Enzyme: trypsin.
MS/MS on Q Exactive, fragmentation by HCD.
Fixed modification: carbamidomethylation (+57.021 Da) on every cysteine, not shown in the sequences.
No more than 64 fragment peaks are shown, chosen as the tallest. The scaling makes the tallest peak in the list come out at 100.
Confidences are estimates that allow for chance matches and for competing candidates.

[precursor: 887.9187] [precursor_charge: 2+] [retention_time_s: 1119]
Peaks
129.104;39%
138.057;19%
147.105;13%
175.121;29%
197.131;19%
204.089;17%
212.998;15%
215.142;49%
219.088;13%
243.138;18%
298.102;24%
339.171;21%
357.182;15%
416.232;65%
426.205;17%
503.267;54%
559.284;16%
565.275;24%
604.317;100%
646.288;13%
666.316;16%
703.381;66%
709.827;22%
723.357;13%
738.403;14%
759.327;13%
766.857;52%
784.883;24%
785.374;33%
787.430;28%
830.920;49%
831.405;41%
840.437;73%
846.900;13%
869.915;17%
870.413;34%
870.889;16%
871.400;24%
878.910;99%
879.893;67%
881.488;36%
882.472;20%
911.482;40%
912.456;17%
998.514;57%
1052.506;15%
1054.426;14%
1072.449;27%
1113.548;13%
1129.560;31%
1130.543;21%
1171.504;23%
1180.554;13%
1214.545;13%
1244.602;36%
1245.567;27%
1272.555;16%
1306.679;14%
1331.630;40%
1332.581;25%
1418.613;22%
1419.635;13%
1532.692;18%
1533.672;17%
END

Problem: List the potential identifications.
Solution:
1. EINSSDMSAHVTSPSGR: very high, 99%

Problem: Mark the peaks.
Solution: y1 = 175.121, y4 = 416.232, y5 = 503.267, y6 = 604.317, y7 = 703.381, y8 = 840.437, y9 = 911.482, y10 = 998.514, y11 = 1129.560, y11++ = 565.275, y12 = 1244.602, y13 = 1331.630, y13++ = 666.316, y14++ = 709.827, y15 = 1532.692, y15++ = 766.857, b2 = 243.138, b3 = 357.182, b6 = 646.288, b10 = 1072.449, b11 = 1171.504, b12 = 1272.555, b3-H2O = 339.171, b4-H2O = 426.205, b10-H2O = 1054.426, a2 = 215.142, prec-H2O++ = 878.910

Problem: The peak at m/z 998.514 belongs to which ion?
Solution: The signal at m/z 998.514 corresponds to y10, namely the last 10 residues (SAHVTSPSGR), charge 1+.

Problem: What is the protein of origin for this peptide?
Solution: Filamin-B (FLNB, O75369), residues 2123 to 2139.

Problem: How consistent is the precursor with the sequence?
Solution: +15.6 ppm, based on a calculated m/z of 887.9049.

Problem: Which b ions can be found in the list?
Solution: b2, b3, b6, b10, b11 and b12.